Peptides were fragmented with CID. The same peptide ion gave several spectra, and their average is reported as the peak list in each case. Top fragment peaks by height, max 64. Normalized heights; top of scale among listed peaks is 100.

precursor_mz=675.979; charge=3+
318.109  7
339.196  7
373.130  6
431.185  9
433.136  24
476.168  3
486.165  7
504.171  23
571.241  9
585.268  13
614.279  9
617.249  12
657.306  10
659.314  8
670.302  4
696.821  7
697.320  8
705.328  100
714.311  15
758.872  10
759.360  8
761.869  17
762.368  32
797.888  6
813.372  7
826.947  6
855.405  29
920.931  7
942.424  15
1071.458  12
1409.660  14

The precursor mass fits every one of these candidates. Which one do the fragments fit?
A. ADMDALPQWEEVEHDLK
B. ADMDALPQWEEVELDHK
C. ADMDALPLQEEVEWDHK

The answer is C, ADMDALPLQEEVEWDHK.

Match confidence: 99%
Matched peaks: b3 at 318.109, internal PLQ at 339.196, internal MDAL at 431.185, b4 at 433.136, a5 at 476.168, b5-18 at 486.165, b5 at 504.171, y4 at 585.268, b6 at 617.249, parent-17(3+) at 670.302, y11-17(2+) at 696.821, y11-17(2+) iso1 at 697.320, y11(2+) at 705.328, b7 at 714.311, y12(2+) at 761.869, y6 at 813.372, y7 at 942.424, y8 at 1071.458, y11 at 1409.660